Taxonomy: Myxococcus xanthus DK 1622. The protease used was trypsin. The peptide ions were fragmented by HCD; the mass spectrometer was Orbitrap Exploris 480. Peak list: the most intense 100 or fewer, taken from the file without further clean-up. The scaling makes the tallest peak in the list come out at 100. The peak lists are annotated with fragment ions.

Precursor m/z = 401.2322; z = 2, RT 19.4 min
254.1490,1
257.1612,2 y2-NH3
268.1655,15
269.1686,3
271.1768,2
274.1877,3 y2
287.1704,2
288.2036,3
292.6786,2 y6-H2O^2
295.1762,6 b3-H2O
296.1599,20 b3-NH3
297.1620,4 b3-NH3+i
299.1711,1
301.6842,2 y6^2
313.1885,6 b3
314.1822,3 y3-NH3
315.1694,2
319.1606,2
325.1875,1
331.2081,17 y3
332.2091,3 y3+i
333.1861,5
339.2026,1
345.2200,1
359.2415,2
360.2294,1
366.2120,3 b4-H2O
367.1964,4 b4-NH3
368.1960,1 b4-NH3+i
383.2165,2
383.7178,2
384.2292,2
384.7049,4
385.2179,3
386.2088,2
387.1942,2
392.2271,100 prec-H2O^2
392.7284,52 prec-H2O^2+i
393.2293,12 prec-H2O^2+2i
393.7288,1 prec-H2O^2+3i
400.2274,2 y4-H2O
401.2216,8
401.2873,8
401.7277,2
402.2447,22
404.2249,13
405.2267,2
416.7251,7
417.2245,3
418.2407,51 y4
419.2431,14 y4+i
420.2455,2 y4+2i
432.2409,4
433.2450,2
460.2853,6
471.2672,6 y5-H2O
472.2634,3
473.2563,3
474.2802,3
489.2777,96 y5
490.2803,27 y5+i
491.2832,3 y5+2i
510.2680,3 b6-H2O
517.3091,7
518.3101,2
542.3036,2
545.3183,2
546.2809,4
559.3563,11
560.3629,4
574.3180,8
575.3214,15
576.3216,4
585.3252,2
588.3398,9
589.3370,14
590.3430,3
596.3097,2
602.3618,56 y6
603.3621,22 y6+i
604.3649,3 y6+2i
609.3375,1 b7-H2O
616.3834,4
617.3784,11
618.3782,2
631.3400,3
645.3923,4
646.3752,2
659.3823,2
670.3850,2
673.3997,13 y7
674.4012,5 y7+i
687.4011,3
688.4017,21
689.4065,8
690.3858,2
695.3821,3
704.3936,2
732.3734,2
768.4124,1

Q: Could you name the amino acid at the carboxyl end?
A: Arginine, written R.

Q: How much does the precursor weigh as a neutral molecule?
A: 800.450 Da, obtained as 2 × (m/z − 1.00728).

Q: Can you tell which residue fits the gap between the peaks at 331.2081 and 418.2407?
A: The difference is 87.0326, which corresponds to serine (S), residue mass 87.0320.

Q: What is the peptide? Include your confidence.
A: QAIASGVR
ID confidence: 99%

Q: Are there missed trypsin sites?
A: It has none.